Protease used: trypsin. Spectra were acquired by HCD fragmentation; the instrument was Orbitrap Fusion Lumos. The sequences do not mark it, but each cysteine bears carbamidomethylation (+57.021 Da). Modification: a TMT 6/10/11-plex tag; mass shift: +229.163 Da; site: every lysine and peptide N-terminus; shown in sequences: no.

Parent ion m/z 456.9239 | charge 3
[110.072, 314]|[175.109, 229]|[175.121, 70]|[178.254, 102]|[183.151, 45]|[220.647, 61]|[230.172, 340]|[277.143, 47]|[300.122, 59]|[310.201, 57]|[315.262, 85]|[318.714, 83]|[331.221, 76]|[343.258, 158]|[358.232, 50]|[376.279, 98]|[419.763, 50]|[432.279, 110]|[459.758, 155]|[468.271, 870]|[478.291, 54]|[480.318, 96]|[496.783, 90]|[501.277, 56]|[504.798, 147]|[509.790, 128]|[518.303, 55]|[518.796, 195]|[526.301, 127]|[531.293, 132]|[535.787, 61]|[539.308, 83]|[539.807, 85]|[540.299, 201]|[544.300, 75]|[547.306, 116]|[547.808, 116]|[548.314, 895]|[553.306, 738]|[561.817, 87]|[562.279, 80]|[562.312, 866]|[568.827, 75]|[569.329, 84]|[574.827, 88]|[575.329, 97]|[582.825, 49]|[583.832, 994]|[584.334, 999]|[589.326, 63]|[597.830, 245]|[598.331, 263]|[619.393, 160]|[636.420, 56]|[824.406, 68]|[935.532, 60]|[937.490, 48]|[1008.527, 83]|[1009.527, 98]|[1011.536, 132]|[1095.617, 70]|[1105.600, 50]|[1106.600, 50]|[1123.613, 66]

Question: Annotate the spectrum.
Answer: y2 175.109, b1 343.258, b2 480.318, b3 636.420, b3²⁺ 318.714, b6 935.532, b6²⁺ 468.271, b7²⁺ 518.796, b8 1123.613, b8²⁺ 562.312, b9²⁺ 597.830, b3-NH3 619.393, b3-NH3²⁺ 310.201, b4-H2O²⁺ 358.232, b6-NH3²⁺ 459.758, b7-H2O²⁺ 509.790, b8-H2O 1105.600, b8-H2O²⁺ 553.306, a1 315.262, a8 1095.617, internal PSD 300.122, imm(H) 110.072, whole tag 230.172, b9²⁺ M+1 598.331, b8-H2O M+1 1106.600

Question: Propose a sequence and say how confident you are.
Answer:
* IHRPSDTSAVG | almost certain

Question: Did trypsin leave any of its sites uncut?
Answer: No, none.